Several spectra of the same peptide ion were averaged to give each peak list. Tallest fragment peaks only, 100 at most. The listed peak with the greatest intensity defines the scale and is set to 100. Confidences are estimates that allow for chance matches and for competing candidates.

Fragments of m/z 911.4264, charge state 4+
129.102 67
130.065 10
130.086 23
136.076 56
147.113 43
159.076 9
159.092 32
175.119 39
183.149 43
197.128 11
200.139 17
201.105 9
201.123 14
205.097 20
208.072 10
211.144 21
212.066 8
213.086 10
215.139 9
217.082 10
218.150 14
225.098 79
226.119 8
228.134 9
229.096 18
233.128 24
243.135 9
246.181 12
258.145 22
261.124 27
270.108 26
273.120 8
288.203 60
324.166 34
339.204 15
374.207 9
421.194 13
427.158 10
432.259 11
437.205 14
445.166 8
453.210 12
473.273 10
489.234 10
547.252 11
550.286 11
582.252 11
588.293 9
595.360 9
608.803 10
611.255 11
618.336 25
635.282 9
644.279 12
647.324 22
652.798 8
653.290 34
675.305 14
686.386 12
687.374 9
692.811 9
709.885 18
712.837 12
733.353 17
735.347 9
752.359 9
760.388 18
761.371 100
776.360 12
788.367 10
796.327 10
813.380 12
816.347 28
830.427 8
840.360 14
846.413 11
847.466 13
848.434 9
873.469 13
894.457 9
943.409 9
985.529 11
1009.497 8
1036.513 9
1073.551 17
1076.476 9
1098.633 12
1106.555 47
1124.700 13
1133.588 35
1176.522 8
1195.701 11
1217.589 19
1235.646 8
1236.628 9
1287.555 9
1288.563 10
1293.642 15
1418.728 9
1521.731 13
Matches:
* SHVEEAYPGDILGLHN[Deamidated]HGTIQIGDTFTQGEM[Oxidation]MK: 50%
* SHVEEAYPGDILGLHN[Deamidated]HGTIQIGDTFTQGEMM[Oxidation]K: 40%
Ions assigned for the first candidate: 129.102: y1-H2O; 130.086: y1-NH3; 136.076: imm. Y; 147.113: y1; 225.098: b2; 261.124: y2-NH3; 270.108: internal PGD; 324.166: b3; 453.210: b4; 547.252: y5-CH4SO; 582.252: b5; 611.255: y5; 635.282: b6-H2O; 653.290: b6; 675.305: y6-CH4SO; 776.360: y7-CH4SO; 788.367: a7; 816.347: b7; 840.360: y7

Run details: Source organism: Escherichia coli. The peptide ions were fragmented by HCD.